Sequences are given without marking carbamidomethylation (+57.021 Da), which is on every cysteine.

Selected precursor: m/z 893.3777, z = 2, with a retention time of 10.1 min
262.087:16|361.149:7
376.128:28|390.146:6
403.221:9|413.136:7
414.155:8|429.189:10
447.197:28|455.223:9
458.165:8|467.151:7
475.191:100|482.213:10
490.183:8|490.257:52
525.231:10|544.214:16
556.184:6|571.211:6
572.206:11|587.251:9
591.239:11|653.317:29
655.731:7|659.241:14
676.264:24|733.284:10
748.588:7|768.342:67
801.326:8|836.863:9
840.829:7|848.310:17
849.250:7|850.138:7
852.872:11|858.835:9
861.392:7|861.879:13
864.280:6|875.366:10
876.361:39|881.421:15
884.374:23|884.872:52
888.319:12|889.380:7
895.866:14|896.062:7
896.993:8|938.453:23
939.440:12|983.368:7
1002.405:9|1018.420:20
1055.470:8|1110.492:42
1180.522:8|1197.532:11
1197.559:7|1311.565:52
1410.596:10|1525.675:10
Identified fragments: 403.22 y3 +QQK, 490.26 y4 +S, 653.32 y5 +Y, 768.34 y6 +D, 881.42 y7 +I, 938.45 y8 +G, 1110.49 y10 +GD, 1197.53 y11 +S, 1311.57 y12 +N, 376.13 b3 +NM(+15.99)N, 475.19 b4 +V, 676.26 b6 +NS, 733.28 b7 +G, 848.31 b8 +D, 1018.42 b10 +GI, 458.17 b4-NH3, 572.21 b5-NH3, 659.24 b6-NH3, 447.20 a4, 884.37 prec-H2O^2, 884.87 prec-NH3^2, 361.15 internal-M(+15.99)NV
Assignment: NM(+15.99)NVNSGDGIDYSQQK 0.99
Cleavages seen: 11 of 15; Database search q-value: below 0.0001

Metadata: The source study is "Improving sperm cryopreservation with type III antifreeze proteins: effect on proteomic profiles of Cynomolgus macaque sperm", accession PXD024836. Conditions of this sample: organism: Macaca fascicularis; material: sperm. Cleavage enzyme: trypsin. Instrument used: timsTOF Pro.